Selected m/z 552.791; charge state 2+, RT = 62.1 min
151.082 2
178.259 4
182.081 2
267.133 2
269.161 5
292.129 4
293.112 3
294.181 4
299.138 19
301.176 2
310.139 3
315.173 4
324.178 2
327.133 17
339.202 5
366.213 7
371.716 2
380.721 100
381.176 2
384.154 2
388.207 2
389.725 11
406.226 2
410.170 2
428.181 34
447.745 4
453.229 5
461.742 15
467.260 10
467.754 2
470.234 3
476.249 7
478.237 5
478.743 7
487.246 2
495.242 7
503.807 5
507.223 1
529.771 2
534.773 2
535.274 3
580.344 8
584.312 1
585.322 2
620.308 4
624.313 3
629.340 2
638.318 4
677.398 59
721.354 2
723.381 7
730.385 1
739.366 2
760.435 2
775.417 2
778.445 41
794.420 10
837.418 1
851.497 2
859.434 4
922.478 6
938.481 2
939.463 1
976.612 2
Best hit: YYTPITPHL
Chance of being right: 0.99
Monoisotopic mass: 1103.5651 Da | Intensity explained: 69% | Backbone bonds with an ion: 7 of 8 | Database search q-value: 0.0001 | Protein's organism: Homo sapiens | Observed mass: 1103.567 Da | Order taken from the database: none
Fragment matches:
151.082 2 ?
178.259 4 ?
182.081 2 ?
267.133 2 ?
269.161 5 y2
292.129 4 ?
293.112 3 ?
294.181 4 ?
299.138 19 a2
301.176 2 ?
310.139 3 ?
315.173 4 ?
324.178 2 ?
327.133 17 b2
339.202 5 y6^2+
366.213 7 y3
371.716 2 ?
380.721 100 y7-H2O^2+
381.176 2 ?
384.154 2 ?
388.207 2 ?
389.725 11 y7^2+
406.226 2 ?
410.170 2 b3-H2O
428.181 34 b3
447.745 4 ?
453.229 5 ?
461.742 15 ?
467.260 10 y4
467.754 2 ?
470.234 3 ?
476.249 7 ?
478.237 5 b8-H2O^2+
478.743 7 ?
487.246 2 b8^2+
495.242 7 ?
503.807 5 ?
507.223 1 b4-H2O
529.771 2 ?
534.773 2 ?
535.274 3 ?
580.344 8 y5
584.312 1 ?
585.322 2 ?
620.308 4 b5-H2O
624.313 3 ?
629.340 2 ?
638.318 4 b5
677.398 59 y6
721.354 2 b6-H2O
723.381 7 ?
730.385 1 ?
739.366 2 b6
760.435 2 y7-H2O
775.417 2 ?
778.445 41 y7
794.420 10 ?
837.418 1 ?
851.497 2 ?
859.434 4 ?
922.478 6 ?
938.481 2 ?
939.463 1 ?
976.612 2 ?

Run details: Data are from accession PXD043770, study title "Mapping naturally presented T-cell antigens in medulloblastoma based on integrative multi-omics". The material is from Homo sapiens. The sample: material: brain tumor tissue; clinical group: medulloblastoma; extract: HLA class I immunoprecipitation (W6/32). The peptides were measured without protease digestion. Fragmentation was carried out by CID, with Orbitrap Fusion Lumos as the instrument.